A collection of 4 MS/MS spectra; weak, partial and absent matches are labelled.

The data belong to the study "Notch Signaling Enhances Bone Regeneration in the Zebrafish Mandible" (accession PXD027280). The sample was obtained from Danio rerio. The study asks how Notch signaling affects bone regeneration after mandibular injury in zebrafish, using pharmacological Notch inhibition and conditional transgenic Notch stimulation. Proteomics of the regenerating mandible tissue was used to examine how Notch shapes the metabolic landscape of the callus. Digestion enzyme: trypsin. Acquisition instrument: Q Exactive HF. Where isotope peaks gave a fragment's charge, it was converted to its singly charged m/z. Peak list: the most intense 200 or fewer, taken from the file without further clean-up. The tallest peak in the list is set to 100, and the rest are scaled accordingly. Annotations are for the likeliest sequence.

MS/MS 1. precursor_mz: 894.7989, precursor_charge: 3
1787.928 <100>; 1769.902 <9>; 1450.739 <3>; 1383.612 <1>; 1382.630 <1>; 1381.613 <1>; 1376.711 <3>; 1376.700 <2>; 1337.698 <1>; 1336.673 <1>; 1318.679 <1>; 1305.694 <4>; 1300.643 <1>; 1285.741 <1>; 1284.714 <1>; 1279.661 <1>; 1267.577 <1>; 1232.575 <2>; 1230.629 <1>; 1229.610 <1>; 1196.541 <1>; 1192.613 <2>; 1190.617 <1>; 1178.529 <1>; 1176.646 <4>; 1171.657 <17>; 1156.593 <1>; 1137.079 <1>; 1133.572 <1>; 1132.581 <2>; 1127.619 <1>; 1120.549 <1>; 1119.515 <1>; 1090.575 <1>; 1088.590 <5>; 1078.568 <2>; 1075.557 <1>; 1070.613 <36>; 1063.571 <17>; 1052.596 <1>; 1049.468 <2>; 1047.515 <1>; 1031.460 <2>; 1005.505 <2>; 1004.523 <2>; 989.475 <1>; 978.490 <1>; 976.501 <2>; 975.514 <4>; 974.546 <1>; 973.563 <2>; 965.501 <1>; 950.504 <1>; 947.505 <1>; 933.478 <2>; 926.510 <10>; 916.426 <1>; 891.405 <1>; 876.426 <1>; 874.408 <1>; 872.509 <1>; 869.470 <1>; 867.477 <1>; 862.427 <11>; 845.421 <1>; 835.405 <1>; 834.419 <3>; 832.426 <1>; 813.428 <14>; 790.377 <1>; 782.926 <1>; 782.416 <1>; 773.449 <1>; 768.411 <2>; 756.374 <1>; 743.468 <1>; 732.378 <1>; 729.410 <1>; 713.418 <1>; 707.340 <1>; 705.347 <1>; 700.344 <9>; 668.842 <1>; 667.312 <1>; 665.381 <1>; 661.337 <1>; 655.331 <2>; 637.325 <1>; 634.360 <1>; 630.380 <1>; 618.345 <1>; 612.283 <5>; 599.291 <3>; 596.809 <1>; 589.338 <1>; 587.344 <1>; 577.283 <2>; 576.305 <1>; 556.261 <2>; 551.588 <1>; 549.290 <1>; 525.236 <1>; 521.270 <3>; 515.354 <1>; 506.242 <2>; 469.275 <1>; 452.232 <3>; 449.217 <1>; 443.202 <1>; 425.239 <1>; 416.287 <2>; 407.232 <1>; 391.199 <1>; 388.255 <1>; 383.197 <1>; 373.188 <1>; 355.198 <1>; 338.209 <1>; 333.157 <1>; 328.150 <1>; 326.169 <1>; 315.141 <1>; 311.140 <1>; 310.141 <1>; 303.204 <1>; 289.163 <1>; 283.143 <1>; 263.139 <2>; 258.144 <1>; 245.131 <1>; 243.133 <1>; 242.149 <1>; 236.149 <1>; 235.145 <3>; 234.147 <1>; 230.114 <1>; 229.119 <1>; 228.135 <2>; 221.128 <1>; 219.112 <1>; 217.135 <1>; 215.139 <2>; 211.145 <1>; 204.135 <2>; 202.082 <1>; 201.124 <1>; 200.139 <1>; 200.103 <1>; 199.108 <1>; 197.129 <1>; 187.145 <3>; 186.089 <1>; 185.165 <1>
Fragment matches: 975.514 = y18-NH3++ | 1305.694 = b11 | 1376.711 = y13 | 187.145 = a2 | 1192.613 = b10 | 933.478 = y8 | 1132.581 = y11 | 215.139 = b2 | 1004.523 = y9 | 1078.568 = b9 | 618.345 = y5 | 1075.557 = y10 | 197.129 = b2-H2O | 258.144 = y2-NH3 | 1279.661 = y12 | 326.169 = b3-H2O | 596.809 = b10++ | 388.255 = y3
Candidates:
* TLEANWHLLNLPFGAATDVTELQK at M+1, probability 90%

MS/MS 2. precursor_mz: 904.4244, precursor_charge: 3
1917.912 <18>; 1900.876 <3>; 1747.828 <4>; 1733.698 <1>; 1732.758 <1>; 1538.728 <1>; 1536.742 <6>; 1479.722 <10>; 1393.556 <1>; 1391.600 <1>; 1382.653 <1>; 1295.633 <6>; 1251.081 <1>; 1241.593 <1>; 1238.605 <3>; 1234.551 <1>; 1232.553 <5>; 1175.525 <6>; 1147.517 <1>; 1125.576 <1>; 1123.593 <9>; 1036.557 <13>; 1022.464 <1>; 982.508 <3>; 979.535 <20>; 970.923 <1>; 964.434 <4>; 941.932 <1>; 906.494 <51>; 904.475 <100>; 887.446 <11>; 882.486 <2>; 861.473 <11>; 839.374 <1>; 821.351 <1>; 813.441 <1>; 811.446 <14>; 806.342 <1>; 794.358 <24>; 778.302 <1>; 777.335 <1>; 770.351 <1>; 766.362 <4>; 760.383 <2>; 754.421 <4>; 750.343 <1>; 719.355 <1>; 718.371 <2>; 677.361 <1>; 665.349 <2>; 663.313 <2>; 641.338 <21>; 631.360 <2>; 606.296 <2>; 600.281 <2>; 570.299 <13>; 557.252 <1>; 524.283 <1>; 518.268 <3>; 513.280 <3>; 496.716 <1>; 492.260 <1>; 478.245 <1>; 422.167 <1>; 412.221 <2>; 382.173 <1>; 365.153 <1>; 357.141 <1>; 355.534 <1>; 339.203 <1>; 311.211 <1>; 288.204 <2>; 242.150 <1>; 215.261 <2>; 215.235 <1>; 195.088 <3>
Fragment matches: 794.358 = b8 | 641.338 = y7 | 979.535 = y11 | 1917.912 = y22 | 811.446 = y9 | 570.299 = y6 | 1036.557 = y12 | 1479.722 = y17 | 1123.593 = y13 | 1175.525 = b12 | 1536.742 = y18 | 1295.633 = y15 | 1232.553 = b13 | 964.434 = b10 | 754.421 = y8 | 766.362 = a8 | 1747.828 = y20 | 1238.605 = y14 | 1900.876 = y22-NH3 | 513.280 = y5 | 195.088 = b2 | 412.221 = internal P[+15.9949]GLQ | 606.296 = b6 | 600.281 = internal P[+15.9949]GLQGM | 882.486 = y10 | 663.313 = b7 | 1382.653 = y16 | 382.173 = internal P[+15.9949]GPN | 242.150 = internal LQ | 777.335 = b8-NH3 | 1732.758 = b19 | 357.141 = internal PSGD | 478.245 = b5 | 970.923 = b22-NH3++ | 339.203 = internal PAGI | 365.153 = b4
Candidates:
* GHP[+15.9949]GLQGMP[+15.9949]GPNGPSGDSGPAGIAGPSGPR, probability 70%

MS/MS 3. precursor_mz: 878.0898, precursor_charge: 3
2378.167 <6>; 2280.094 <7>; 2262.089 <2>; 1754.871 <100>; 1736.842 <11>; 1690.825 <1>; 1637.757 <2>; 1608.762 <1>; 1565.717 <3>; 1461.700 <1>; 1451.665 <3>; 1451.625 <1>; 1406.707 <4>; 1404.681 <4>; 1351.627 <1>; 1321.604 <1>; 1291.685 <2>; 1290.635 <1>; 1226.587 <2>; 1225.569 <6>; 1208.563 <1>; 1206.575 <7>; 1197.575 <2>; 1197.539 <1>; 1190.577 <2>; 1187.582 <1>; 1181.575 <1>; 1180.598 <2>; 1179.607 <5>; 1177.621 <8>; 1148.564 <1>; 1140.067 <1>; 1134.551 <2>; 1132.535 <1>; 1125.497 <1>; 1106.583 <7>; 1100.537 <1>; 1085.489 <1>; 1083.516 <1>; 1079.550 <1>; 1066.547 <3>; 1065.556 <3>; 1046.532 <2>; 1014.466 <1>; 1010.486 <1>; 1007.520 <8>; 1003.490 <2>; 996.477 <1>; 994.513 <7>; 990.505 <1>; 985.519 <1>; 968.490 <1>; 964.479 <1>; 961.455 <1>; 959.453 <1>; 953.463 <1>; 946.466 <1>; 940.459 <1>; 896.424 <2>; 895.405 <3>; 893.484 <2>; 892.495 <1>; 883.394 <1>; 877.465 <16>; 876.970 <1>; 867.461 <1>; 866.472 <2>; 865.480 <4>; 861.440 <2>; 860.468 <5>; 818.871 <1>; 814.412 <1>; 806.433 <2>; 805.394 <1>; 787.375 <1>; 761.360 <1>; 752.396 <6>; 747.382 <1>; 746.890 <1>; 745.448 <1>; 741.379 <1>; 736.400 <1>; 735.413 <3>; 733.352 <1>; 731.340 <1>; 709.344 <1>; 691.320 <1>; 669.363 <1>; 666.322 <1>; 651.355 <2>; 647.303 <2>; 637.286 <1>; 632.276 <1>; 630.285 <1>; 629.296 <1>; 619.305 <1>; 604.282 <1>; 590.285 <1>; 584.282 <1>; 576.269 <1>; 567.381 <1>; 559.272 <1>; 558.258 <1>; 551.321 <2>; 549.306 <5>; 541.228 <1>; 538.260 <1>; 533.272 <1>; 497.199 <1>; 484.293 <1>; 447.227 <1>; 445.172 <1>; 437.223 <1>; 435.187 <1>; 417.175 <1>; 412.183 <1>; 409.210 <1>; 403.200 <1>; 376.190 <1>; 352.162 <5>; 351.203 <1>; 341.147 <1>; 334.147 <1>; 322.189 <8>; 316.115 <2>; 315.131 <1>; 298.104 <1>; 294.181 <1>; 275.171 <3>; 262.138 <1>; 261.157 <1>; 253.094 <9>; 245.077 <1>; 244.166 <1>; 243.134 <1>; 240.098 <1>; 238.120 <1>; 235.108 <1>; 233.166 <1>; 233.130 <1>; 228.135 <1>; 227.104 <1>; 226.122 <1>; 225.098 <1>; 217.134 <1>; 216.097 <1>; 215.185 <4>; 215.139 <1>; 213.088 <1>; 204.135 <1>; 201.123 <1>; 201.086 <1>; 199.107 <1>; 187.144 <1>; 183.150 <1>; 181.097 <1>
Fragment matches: 253.094 = b2 | 322.189 = y2 | 994.513 = y8 | 752.396 = y6 | 2378.167 = y20 | 1225.569 = b10 | 1179.607 = y10 | 352.162 = b3 | 865.480 = y7 | 1065.556 = y9 | 1451.665 = b12 | 1565.717 = b13 | 1197.575 = a10 | 651.355 = y5 | 2262.089 = y19-NH3 | 538.260 = y4 | 964.479 = b8 | 341.147 = internal PEN | 883.394 = b15++ | 604.282 = b10-H2O++ | 533.272 = b9++ | 1140.067 = y19++ | 225.098 = a2 | 1290.635 = y11-H2O | 541.228 = internal PENAE | 1083.516 = y18++ | 315.131 = internal ENA | 946.466 = b8-H2O | 818.871 = b14++ | 437.223 = y3 | 412.183 = internal PENA | 334.147 = b3-H2O | 484.293 = internal VIDR | 233.130 = b4++
Candidates:
* DHVIDRIDTC[+57.0215]PENAEITLTDFR at M+2, probability 99%

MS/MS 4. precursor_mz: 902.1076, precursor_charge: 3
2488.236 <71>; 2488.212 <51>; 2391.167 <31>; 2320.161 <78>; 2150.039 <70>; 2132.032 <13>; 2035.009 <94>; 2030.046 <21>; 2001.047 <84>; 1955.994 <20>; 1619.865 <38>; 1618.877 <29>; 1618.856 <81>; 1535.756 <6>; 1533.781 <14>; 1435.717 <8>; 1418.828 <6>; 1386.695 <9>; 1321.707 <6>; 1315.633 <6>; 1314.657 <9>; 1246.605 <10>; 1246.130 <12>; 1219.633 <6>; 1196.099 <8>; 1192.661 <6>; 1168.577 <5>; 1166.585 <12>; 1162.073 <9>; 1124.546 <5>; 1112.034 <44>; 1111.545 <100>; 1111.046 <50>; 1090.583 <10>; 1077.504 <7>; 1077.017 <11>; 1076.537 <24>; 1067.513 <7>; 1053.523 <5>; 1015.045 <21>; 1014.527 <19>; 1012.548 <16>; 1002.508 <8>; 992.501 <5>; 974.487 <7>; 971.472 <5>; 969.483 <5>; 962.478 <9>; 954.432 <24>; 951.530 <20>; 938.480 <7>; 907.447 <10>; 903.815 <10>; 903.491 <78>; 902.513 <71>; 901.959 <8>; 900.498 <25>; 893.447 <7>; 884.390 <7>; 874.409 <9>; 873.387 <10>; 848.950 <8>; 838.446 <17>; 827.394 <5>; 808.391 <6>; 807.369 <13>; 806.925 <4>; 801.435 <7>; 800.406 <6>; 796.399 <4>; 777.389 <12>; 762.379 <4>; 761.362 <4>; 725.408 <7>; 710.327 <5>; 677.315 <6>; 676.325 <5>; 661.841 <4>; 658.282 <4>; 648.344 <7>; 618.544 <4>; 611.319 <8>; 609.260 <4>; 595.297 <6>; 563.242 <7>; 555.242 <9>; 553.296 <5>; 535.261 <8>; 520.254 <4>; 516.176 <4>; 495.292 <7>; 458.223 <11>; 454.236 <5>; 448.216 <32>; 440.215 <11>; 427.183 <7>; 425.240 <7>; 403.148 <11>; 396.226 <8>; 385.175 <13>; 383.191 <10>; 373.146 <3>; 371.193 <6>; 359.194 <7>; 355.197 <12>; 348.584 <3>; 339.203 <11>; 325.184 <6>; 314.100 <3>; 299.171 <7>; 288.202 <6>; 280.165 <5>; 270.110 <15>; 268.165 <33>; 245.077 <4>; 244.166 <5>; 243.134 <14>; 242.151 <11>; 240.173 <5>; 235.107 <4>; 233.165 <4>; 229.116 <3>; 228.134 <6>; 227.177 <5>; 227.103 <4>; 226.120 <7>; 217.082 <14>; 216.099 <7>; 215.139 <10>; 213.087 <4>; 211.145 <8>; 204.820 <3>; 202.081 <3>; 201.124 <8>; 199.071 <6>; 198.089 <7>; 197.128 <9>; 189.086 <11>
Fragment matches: 1111.545 = y19++ isotope | 2320.161 = y20 | 2488.236 = y22 | 2150.039 = y18 | 1111.046 = y19++ | 268.165 = internal PAV | 448.216 = y4 | 2391.167 = y21 | 954.432 = y8 | 217.082 = b2 | 385.175 = b4 | 2132.032 = y18-H2O | 807.369 = y7 | 1166.585 = y10 | 189.086 = a2 | 242.151 = internal AVA | 339.203 = internal PAVA | 1196.099 = y21++ | 938.480 = y16++ | 216.099 = y4-NH3++ | 563.242 = y5 | 425.240 = internal PVDL | 199.071 = b2-H2O | 676.325 = y6 | 1053.523 = y9 | 761.362 = b14-NH3++
Candidates:
* SEPAVANC[+57.0215]IQ[+0.9840]RPVDLVFMLDGSER, probability 55%
* SEPAVAN[+0.9840]C[+57.0215]IQRPVDLVFMLDGSER, probability 35%